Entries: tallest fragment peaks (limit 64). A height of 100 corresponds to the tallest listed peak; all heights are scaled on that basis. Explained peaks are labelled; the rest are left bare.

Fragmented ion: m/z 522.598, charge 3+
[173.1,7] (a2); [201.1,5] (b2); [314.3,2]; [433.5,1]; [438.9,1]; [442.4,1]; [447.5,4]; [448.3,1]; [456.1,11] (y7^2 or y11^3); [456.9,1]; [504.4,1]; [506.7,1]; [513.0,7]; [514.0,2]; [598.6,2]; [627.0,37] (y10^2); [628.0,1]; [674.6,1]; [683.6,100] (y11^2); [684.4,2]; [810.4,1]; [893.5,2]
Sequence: SLIGERFTEEEQK - 0.90
Modifications: none
Chemical formula: C67H108N18O25
Protein match: Uncharacterized protein YkzF (ykzF, O31697)
Residues: 4-16
Protein's organism: Bacillus subtilis
Residues whose order the peaks leave open: S1-L2, G4-K13

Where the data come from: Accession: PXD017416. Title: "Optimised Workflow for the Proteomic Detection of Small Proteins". Sample organism: Bacillus subtilis subsp. subtilis str. 168. Experimental condition: strain: 168 trp+; material: cells (intracellular proteins); extract: Lys-C digest; method: LTQ Orbitrap Elite, CID. Peptide fragmentation: CID. MS2 resolution: low (0.5 m/z tolerance).